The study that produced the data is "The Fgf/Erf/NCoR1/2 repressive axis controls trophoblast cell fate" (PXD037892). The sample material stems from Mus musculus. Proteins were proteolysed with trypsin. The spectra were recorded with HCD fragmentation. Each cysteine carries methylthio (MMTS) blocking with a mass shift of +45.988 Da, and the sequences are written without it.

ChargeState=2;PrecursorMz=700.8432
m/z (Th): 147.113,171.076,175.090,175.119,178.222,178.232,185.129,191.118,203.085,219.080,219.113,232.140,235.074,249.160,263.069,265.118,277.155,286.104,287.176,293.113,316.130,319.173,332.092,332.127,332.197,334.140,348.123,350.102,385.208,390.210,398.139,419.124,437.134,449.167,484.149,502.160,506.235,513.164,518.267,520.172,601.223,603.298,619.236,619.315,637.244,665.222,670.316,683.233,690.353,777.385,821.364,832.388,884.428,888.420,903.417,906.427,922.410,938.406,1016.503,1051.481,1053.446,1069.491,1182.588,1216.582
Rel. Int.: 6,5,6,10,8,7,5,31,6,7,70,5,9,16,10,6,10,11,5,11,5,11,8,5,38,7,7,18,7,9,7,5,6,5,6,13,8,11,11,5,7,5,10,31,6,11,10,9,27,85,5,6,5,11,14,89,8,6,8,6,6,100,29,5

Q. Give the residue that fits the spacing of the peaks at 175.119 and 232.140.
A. Gap of 57.021 observed, consistent with residue mass 57.021 for glycine (G).

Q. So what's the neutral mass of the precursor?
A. Neutral mass: 1399.672 Da; formula: (m/z − 1.00728) × 2.

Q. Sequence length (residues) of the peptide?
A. It has 13 residues.

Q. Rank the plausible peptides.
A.
#1 AFLYESATQASGR (0.99)

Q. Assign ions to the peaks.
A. 175.119 = y1 | 191.118 = a2 | 219.113 = b2 | 232.140 = y2 | 249.160 = LY-CO internal | 265.118 = YE-CO internal | 277.155 = LY internal | 293.113 = YE internal | 319.173 = y3 | 332.197 = b3 | 390.210 = y4 | 518.267 = y5 | 619.315 = y6 | 690.353 = y7 | 777.385 = y8 | 888.420 = y9-H2O | 906.427 = y9 | 1051.481 = y10-H2O | 1069.491 = y10